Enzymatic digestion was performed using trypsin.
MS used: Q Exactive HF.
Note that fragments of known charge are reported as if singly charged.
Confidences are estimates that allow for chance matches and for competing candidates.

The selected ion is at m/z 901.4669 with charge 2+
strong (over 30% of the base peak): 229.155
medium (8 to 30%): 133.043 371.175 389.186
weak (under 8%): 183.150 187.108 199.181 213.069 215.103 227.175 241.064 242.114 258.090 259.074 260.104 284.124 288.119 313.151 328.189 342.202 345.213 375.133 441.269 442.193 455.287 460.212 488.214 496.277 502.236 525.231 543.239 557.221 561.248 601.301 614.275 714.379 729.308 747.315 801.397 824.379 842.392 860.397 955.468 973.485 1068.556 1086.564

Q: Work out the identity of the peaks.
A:
229.16 → y2 +PL
389.19 → y3 +C[Carbamidomethyl]
460.21 → b5
561.25 → b6 +T
747.32 → b8 +AD
860.40 → b9 +L
973.49 → b10 +L
1086.56 → b11 +L
371.18 → y3-H2O
242.11 → b3-H2O
313.15 → b4-H2O
442.19 → b5-H2O
543.24 → b6-H2O
614.28 → b7-H2O
729.31 → b8-H2O
842.39 → b9-H2O
955.47 → b10-H2O
1068.56 → b11-H2O
187.11 → internal-DV-CO
199.18 → internal-LL-CO
215.10 → internal-DV
227.18 → internal-LL
258.09 → internal-C[Carbamidomethyl]P
260.10 → internal-VC[Carbamidomethyl]
288.12 → internal-SAE
328.19 → internal-LDV
342.20 → internal-DLL
375.13 → internal-DVC[Carbamidomethyl]
441.27 → internal-LLDV
455.29 → internal-DLLL
488.21 → internal-LDVC[Carbamidomethyl]
133.04 → imm. C(cam)

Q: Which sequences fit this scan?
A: {"ATSAETADLLLLDVC[Carbamidomethyl]PL": "near certain"}

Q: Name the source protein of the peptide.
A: non-chaperonin molecular chaperone ATPase (VDGE_30176, A0A444RR53), residues 388 to 404 (other genes whose proteins hold it: 1).